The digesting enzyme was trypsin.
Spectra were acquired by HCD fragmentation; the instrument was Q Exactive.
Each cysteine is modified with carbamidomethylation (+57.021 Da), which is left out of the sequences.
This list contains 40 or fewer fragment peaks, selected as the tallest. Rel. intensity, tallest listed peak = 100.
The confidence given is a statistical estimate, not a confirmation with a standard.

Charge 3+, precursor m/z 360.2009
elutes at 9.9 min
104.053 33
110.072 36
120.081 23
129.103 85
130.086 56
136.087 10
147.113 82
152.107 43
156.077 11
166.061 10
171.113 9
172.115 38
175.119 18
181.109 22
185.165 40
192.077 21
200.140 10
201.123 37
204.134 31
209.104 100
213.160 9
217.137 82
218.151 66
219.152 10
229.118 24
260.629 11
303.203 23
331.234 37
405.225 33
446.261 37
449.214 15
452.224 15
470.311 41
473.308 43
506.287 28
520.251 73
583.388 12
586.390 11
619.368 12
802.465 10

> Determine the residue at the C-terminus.
That is lysine (K).

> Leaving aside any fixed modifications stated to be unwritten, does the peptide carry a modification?
Yes. To be listed: crotonylation on K3.

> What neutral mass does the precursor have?
1077.581 Da [(m/z − 1.00728) × 3].

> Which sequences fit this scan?
AHK(cr)DLDLAK
Probability correct: 0.99
Not ruled out: nothing close

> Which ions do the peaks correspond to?
110.072: immonium H
129.103: y1-H2O
130.086: y1-NH3
147.113: y1
181.109: a2
200.140: y2-H2O
201.123: y2-NH3
209.104: b2
218.151: y2
219.152: y2 M+1
229.118: int(DL)
260.629: b4++
331.234: y3
405.225: b3
446.261: y4
449.214: int(HK(cr)D)
520.251: b4

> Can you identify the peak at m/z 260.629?
The ion observed at m/z 260.629 is b4++. It represents the first 4 residues (AHKD), charge 2+.

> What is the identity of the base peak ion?
m/z 209.104 is assigned as b2, that is, the first 2 residues (AH), charge 1+.